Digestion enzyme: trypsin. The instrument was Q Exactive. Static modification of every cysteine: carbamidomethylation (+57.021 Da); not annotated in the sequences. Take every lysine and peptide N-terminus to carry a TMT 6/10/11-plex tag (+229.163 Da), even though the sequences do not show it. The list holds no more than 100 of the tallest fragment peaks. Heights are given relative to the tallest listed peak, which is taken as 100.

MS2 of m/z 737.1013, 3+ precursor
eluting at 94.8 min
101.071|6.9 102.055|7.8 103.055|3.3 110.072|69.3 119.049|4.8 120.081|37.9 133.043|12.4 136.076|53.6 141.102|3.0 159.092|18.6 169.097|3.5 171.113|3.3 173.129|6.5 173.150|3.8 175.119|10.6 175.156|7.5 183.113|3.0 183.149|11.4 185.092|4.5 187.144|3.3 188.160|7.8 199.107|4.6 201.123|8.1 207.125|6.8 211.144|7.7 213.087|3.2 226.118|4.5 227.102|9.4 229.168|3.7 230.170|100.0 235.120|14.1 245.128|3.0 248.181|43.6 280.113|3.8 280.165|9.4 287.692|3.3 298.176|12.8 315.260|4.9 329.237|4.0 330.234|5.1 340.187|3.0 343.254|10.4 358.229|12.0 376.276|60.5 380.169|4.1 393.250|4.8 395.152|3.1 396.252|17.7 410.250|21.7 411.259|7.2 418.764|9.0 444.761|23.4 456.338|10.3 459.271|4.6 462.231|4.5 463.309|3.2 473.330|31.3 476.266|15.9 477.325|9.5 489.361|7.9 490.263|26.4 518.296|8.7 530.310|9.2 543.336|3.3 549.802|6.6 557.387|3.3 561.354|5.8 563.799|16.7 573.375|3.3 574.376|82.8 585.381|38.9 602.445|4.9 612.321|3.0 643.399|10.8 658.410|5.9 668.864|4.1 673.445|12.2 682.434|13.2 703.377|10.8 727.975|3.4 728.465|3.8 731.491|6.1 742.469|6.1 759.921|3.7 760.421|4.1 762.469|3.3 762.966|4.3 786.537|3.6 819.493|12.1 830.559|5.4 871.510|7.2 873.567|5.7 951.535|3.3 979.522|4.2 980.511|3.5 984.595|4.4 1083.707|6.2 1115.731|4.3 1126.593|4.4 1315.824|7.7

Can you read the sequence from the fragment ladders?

For precursor m/z 737.1013 and charge 3+: neutral mass 2208.282 Da.

Series: y; read from: C-terminus; start: water plus a proton (19.018):
y1 376.276: +357.258 = K(+229.16)
y2 477.325: +101.049 = T
y3 574.376: +97.051 = P
y4 673.445: +99.069 = V
y5 786.537: +113.092 = L/I
y6 873.567: +87.030 = S
y8 1083.707: +210.140 = a gap that may be L/I + P (this step gives no order)
From the last y ion to the whole peptide (MH+): 1125.58 = an unassigned stretch

Here is the b series, read from the N-terminus and starting from a proton (1.007):
b1 343.254: +342.247 = L/I with the terminal +229.16
b2 456.338: +113.084 = L/I
b3 585.381: +129.043 = E
b4 682.434: +97.053 = P
b5 819.493: +137.059 = H
b6 979.522: +160.029 = C(+57.02)
b7 1126.593: +147.071 = F

The steps fix LLEPHCF<gap 210.140>SLVPTK, where a mass stands for residues that they leave open. L = Leu or Ile.

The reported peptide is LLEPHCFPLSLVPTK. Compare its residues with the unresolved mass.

- PL: calculated 210.137, observed 210.140
The whole peptide comes to 2208.275 Da, against 2208.282 measured.

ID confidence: 99%
Marked peaks: imm. E = 102.055, imm. H = 110.072, imm. F = 120.081, imm. C(cam) = 133.043, internal PT-CO = 171.113, internal LS-CO = 173.129, internal LS-H2O = 183.113, internal PL-CO = 183.149, internal PT = 199.107, internal LS = 201.123, internal PH-CO = 207.125, internal PL = 211.144, internal EP = 227.102, intact tag = 230.170, internal PH = 235.120, internal FP = 245.128, internal PLS-H2O = 280.165, y3++ = 287.692, internal PLS = 298.176, a1 = 315.260, internal LEP = 340.187, b1 = 343.254, y1 = 376.276, internal PHC = 395.152, b5++ = 410.250, internal PLSL = 411.259, b2 = 456.338, y2 = 477.325, b6++ = 490.263, a3 = 557.387, b7++ = 563.799, y3 = 574.376, b3 = 585.381, b8++ = 612.321, b9++ = 668.864, y4 = 673.445, b4 = 682.434, b10-H2O++ = 703.377, b11-H2O++ = 759.921, b11-H2O++ iso1 = 760.421, y5 = 786.537, b5 = 819.493, y6 = 873.567, b6 = 979.522, y8 = 1083.707, b7 = 1126.593